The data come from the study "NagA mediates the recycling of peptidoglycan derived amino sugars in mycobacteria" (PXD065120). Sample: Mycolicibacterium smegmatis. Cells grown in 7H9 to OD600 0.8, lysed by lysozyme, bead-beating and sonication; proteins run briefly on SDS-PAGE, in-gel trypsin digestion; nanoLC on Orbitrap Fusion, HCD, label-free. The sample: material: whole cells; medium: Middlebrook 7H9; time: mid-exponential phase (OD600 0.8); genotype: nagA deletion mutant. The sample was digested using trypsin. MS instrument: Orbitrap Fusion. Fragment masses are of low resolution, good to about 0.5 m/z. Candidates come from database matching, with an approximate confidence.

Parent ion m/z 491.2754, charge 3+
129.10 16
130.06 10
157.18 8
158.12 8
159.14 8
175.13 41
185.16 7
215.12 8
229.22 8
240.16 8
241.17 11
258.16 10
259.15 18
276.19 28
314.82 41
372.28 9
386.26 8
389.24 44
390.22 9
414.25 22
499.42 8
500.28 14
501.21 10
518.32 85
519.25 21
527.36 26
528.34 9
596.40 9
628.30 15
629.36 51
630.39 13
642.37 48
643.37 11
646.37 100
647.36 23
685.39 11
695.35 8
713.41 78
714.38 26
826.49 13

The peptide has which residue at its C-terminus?
Arginine (R).

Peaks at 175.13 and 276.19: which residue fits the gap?
A residue mass of 101.05, that of threonine (T), matches the observed gap of 101.06.

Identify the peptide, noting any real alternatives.
#1 KGEVLDALQELTR (firm, 99%)

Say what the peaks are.
157.18,y1-H2O
175.13,y1
258.16,y2-H2O
259.15,y2-NH3
276.19,y2
372.28,y3-NH3
386.26,a4
389.24,y3
390.22,y3 iso1
414.25,b4
499.42,a5
500.28,y4-H2O
518.32,y4
519.25,y4 iso1
527.36,b5
528.34,b5 iso1
628.30,y5-H2O
629.36,y5-NH3
630.39,y5-NH3 iso1
642.37,b6
643.37,b6 iso1
646.37,y5
647.36,y5 iso1
695.35,b7-H2O
713.41,b7
714.38,b7 iso1
826.49,b8

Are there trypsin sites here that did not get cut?
Number missed: 1, directly after K1.